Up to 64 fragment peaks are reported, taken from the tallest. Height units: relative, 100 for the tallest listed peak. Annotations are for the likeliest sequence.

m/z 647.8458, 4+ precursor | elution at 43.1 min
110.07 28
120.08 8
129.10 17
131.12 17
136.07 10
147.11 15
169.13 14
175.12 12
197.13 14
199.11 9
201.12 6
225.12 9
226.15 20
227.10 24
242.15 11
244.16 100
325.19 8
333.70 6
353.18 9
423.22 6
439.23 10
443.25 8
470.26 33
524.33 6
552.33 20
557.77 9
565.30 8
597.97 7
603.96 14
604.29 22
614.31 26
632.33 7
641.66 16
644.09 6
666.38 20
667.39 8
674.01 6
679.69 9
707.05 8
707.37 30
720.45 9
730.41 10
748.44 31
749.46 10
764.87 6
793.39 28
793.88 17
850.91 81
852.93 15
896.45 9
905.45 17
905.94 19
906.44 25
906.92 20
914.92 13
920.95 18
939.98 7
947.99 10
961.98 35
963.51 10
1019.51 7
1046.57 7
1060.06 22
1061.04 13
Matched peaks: imm(H) = 110.07, imm(F) = 120.08, y1-H2O+ = 129.10, y1+ = 147.11, PV-CO internal = 169.13, PV internal = 197.13, PE-CO internal = 199.11, y2-H2O+ = 226.15, PE internal = 227.10, y2+ = 244.16, b6++ = 325.19, y6++ = 333.70, PVPE internal = 423.22, b4+ = 439.23, b8++ = 443.25, y4+ = 470.26, b5+ = 552.33, b10++ = 565.30, b15+++ = 603.96, b15+++ iso1 = 604.29, y15+++ = 614.31, b16+++ = 641.66, y6+ = 666.38, b17+++ = 674.01, y17+++ = 679.69, b18+++ = 707.05, a7+ = 720.45, y12++ = 730.41, b7+ = 748.44, b15-H2O++ = 896.45, b15++ = 905.45, y15++ = 920.95, b16++ = 961.98, b18++ = 1060.06
Top candidate: RPQGIPVHEDFRFETIPVPEPK, near certain, 99%
Elemental formula: C119H182N32O33
Calculated monoisotopic mass: 2587.3547 Da
Explained intensity: 59%
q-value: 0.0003
Source protein: Putative NADP-dependent oxidoreductase YfmJ (yfmJ, O34812)
Residues: 13-34
Observed mass: 2587.354 Da
Residues the ladder does not order: R1-G4, E9-D10, F11-T15, P19-E20

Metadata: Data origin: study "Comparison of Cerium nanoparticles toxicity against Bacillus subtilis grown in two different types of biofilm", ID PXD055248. Taxon: Bacillus subtilis. Experimental condition: strain: NCIB3610. Protein digestion was performed with trypsin. The measurements were made on Q Exactive.